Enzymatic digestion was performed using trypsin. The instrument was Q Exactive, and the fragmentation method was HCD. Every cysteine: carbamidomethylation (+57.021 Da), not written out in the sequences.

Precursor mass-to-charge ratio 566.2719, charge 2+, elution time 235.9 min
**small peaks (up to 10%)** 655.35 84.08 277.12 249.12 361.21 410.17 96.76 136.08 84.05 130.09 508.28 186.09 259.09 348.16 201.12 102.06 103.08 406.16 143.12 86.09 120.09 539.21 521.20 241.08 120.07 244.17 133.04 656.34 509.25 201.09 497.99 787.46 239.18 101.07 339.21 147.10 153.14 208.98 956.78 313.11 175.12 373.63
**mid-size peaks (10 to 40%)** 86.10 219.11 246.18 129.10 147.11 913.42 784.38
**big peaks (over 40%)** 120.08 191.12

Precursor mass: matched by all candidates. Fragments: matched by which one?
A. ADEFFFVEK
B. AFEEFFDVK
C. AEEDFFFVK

Choice B (AFEEFFDVK).

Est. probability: 99%
Matched peaks:
84.05,E-H2O immonium
84.08,K-NH3 immonium
102.06,E immonium
120.08,F immonium
129.10,y(1)-H2O
130.09,y(1)-NH3
147.11,y(1)
191.12,a(2)
219.11,b(2)
241.08,int. EE-H2O
246.18,y(2)
249.12,int. FE-CO
259.09,int. EE
277.12,int. FE
348.16,b(3)
361.21,y(3)
406.16,int. FEE
410.17,int. FFD
508.28,y(4)
655.35,y(5)
784.38,y(6)
913.42,y(7)